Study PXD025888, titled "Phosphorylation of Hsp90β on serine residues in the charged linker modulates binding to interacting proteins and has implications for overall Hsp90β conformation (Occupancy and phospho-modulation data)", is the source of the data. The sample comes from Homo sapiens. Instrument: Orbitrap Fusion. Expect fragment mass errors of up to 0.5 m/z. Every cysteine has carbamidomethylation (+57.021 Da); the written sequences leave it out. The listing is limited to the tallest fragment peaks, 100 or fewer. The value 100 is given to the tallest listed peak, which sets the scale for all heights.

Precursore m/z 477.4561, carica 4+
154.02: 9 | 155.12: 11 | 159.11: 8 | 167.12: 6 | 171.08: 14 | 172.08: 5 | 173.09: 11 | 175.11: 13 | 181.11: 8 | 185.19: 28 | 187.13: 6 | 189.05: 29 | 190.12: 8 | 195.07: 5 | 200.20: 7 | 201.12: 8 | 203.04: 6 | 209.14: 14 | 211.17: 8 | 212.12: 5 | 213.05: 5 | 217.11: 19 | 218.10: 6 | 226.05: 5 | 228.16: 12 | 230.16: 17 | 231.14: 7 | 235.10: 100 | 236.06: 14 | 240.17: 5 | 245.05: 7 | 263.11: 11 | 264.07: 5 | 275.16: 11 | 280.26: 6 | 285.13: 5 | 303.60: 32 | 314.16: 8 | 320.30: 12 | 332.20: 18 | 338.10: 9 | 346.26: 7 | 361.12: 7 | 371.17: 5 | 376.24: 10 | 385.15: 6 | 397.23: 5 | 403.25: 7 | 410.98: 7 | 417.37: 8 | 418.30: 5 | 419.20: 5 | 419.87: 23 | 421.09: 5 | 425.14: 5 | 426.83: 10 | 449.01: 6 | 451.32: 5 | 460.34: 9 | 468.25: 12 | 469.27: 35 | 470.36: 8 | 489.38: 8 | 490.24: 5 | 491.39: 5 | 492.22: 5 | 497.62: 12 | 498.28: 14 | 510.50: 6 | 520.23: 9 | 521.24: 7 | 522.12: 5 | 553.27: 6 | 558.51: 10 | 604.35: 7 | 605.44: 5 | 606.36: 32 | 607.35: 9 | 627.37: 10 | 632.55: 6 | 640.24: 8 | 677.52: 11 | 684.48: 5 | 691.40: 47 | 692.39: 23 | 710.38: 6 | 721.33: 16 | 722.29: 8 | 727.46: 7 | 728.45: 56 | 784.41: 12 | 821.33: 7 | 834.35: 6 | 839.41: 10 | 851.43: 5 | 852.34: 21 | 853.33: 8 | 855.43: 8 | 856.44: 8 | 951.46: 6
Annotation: 185.19: y1 +R[+10.0083], 332.20: y2 +F, 469.27: y3 +H, 235.10: y3++, 606.36: y4 +H, 303.60: y4++, 721.33: y5 +D, 852.34: y6 +M, 951.46: y7 +V, 677.52: y11++, 217.11: b2 +SE, 346.26: b3 +E, 314.16: y2-H2O, 834.35: y6-H2O, 189.05: a2, 470.36: y3 isotope, 607.35: y4 isotope, 722.29: y5 isotope, 853.33: y6 isotope
Assignment: SEEAHAEDSVMDHHFR[+10.0083] (prob. 99%)
Mods: a heavy SILAC label on R16; Mass error: +0.7 ppm; Cleavages seen: 10 of 15; Protein match: SERPINE1 mRNA-binding protein 1 (SERBP1, Q8NC51); Location: 330-345; Organism: Homo sapiens